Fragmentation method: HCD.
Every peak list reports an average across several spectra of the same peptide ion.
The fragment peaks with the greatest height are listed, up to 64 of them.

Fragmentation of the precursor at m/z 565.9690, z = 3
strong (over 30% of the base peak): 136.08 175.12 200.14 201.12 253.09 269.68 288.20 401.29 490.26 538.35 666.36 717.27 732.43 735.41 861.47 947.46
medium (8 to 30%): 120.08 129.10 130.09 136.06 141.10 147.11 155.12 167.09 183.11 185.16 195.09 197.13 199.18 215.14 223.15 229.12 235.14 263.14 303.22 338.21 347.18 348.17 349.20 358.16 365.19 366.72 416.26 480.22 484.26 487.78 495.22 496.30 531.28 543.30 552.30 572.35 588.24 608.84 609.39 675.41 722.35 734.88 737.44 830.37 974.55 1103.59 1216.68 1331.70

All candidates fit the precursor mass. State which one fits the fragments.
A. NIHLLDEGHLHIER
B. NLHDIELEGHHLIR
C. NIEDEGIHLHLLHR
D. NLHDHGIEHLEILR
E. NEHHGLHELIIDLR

NLHDIELEGHHLIR (B). Matches (b and y ions) = 6 for A, 22 for B, 6 for C, 10 for D and 2 for E.

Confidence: 0.99
Fragment ions: int(GH-CO) = 167.09; y1 = 175.12; int(GH) = 195.09; a2 = 200.14; int(DI-CO) = 201.12; int(DI) = 229.12; int(HD) = 253.09; y4++ = 269.68; y2 = 288.20; y5++ = 338.21; b3-H2O = 347.18; b3-NH3 = 348.17; int(DIE) = 358.16; b3 = 365.19; y6++ = 366.72; y3 = 401.29; b4 = 480.22; y8++ = 487.78; y12+++ = 490.26; int(HDIE) = 495.22; y4 = 538.35; y9-H2O++ = 543.30; y9++ = 552.30; y10++ = 608.84; y11++ = 666.36; y5 = 675.41; b6 = 722.35; y6 = 732.43; y12++ = 734.88; y7 = 861.47; y8 = 974.55; y9 = 1103.59; y10 = 1216.68; y11 = 1331.70